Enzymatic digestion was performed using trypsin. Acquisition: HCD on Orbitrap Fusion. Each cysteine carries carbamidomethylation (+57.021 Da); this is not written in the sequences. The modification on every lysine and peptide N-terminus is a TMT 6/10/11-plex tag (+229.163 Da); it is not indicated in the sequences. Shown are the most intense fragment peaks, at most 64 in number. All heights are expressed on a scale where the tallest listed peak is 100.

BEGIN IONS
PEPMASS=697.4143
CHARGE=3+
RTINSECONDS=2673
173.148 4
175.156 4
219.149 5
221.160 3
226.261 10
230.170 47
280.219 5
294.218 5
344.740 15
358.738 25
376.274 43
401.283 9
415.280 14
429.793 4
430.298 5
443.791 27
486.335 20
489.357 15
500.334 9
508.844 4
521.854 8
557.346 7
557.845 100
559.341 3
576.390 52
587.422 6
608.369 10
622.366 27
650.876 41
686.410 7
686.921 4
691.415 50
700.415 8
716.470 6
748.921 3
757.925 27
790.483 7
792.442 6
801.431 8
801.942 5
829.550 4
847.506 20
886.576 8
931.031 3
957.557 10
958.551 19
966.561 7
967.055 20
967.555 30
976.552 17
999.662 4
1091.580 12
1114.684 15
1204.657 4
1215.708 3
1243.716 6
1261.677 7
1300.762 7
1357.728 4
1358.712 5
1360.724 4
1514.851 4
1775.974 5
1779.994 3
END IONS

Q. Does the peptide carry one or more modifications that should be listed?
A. Nope.

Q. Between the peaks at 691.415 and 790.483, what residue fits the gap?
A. Peak-to-peak difference 99.068; matches valine (V), residue mass 99.068.

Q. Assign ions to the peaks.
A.
- y(1) +K, 376.274
- y(2) +L, 489.357
- y(3) +S, 576.390
- y(4) +D, 691.415
- y(5) +V, 790.483
- y(6) +G, 847.506
- y(7) +E, 976.552
- y(8) +D, 1091.580
- y(9) +L, 1204.657
- y(10) +G, 1261.677
- b(1) +K, 587.422
- b(1)^2, 294.218
- b(2) +E, 716.470
- b(2)^2, 358.738
- b(3) +L, 829.550
- b(3)^2, 415.280
- b(4) +G, 886.576
- b(4)^2, 443.791
- b(5) +L, 999.662
- b(5)^2, 500.334
- b(6) +D, 1114.684
- b(6)^2, 557.845
- b(7) +E, 1243.716
- b(7)^2, 622.366
- b(8) +G, 1300.762
- b(8)^2, 650.876
- b(9)^2 +V, 700.415
- b(10) +D, 1514.851
- b(10)^2, 757.925
- b(11)^2 +S, 801.431
- y(7)-H2O, 958.551
- y(11)-NH3, 1357.728
- b(10)-H2O^2, 748.921
- b(11)-H2O^2, 792.442
- tag ion, 230.170

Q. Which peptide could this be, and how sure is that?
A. KELGLDEGVDSLK, 99%